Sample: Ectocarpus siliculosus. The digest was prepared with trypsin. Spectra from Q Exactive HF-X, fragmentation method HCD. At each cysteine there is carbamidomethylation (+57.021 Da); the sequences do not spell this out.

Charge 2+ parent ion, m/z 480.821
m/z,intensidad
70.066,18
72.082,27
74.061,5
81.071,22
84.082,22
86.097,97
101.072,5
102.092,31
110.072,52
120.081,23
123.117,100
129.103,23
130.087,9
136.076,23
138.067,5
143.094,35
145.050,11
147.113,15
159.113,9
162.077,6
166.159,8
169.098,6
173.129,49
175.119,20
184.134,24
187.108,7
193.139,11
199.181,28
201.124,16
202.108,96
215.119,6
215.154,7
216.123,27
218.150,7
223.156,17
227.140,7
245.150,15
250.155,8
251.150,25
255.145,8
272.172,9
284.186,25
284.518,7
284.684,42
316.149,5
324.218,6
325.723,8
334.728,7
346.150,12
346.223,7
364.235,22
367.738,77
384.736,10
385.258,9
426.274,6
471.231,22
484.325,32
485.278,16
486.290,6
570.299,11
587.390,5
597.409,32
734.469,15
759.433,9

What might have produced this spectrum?
LIHLVLPR - very strong

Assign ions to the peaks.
{"70.066": "Imm-P", "72.082": "Imm-V", "86.097": "Imm-L/I", "110.072": "Imm-H", "175.119": "y1", "199.181": "a2", "255.145": "y2-NH3", "272.172": "y2", "346.223": "b3-H2O", "364.235": "b3", "367.738": "y6(2+)", "385.258": "y3", "484.325": "y4", "597.409": "y5", "734.469": "y6"}